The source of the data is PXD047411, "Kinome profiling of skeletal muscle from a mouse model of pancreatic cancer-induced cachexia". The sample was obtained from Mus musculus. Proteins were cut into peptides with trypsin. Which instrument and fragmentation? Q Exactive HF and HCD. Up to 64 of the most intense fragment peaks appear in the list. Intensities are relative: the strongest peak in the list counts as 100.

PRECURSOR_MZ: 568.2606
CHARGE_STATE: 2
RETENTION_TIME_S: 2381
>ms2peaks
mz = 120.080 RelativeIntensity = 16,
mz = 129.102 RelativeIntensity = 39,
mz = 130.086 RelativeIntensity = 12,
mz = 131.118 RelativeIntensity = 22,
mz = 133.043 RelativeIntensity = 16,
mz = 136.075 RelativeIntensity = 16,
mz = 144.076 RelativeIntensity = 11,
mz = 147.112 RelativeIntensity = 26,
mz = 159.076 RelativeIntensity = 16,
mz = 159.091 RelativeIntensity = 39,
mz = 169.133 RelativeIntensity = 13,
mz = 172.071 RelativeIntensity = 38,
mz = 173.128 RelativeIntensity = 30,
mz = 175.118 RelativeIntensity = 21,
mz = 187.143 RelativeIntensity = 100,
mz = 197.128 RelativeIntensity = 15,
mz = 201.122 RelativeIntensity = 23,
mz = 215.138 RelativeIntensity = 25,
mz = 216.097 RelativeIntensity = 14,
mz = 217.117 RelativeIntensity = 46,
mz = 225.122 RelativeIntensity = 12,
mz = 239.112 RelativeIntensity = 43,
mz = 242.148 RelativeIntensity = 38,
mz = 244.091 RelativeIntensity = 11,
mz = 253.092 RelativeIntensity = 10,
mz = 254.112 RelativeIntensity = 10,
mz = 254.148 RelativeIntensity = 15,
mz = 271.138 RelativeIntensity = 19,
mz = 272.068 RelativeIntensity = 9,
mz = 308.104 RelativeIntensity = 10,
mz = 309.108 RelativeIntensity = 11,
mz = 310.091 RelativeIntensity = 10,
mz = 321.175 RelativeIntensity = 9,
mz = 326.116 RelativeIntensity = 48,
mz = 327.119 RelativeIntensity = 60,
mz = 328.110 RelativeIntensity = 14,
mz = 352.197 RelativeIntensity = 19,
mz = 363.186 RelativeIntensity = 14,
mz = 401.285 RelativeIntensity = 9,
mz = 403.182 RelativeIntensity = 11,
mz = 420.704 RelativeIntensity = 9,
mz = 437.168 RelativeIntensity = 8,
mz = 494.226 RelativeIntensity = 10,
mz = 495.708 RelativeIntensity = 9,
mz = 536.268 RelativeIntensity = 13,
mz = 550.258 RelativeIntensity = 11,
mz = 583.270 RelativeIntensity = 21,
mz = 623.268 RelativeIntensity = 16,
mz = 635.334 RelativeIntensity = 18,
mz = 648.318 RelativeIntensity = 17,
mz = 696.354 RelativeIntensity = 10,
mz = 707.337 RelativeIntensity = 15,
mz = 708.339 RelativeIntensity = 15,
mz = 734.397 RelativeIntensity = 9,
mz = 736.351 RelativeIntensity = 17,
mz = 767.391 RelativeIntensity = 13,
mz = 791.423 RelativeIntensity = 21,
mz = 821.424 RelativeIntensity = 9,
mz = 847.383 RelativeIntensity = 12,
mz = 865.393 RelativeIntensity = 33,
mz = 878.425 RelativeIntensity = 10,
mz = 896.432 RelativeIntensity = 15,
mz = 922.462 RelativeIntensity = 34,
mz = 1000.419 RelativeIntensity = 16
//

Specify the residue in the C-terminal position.
The residue is lysine (K).

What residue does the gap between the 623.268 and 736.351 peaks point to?
The distance between the peaks is 113.083, which fits the residue mass of leucine or isoleucine (L/I), 113.084.

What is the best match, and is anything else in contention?
- NGVEIEMSEK (0.90)

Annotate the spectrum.
147.112 [y1] | 363.186 [y3] | 494.226 [y4] | 623.268 [y5] | 736.351 [y6] | 865.393 [y7] | 172.071 [b2] | 271.138 [b3] | 129.102 [y1-H2O] | 130.086 [y1-NH3] | 847.383 [y7-H2O] | 254.112 [b3-NH3] | 144.076 [a2]
Looks chimeric with: GTWGVVSAGSSK (2+), giving 159.076 [b2] | 321.175 [y3] | 536.268 [y6] | 635.334 [y7] | 734.397 [y8] | 791.423 [y9]